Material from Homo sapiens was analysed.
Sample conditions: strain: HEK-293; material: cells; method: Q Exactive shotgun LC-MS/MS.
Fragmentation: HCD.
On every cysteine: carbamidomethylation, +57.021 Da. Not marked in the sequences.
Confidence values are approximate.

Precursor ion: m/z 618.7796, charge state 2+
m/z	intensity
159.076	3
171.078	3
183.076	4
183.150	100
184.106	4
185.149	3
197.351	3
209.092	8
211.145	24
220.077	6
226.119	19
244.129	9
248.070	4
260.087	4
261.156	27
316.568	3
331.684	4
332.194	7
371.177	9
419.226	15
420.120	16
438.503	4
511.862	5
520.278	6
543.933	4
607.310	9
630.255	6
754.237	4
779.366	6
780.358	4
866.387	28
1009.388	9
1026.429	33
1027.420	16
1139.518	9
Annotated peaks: 261.156: y2, 332.194: y3, 419.226: y4, 520.278: y5, 607.310: y6, 779.366: y8, 866.387: y9, 1026.429: y10, 1139.518: y11, 211.145: b2, 371.177: b3, 630.255: b6, 244.129: y2-NH3, 1009.388: y10-NH3, 183.150: a2, 159.076: SA internal, 220.077: CS-CO internal, 248.070: CS internal, 260.087: SGD internal, 420.120: CSGD internal
Shortlist:
1. PLCSGDSTSANK (prob. 99%)
Formula: C48H81N15O21S
Calculated monoisotopic mass: 1235.5452 Da
Mass error: -0.5 ppm
Share of listed intensity explained: 79%
Bond coverage: 9 of 11
Protein: Enhancer of mRNA-decapping protein 4 (EDC4, Q6P2E9)
Species: Homo sapiens
Observed mass: 1235.545 Da
Order not shown by the fragments: G5-D6, N11-K12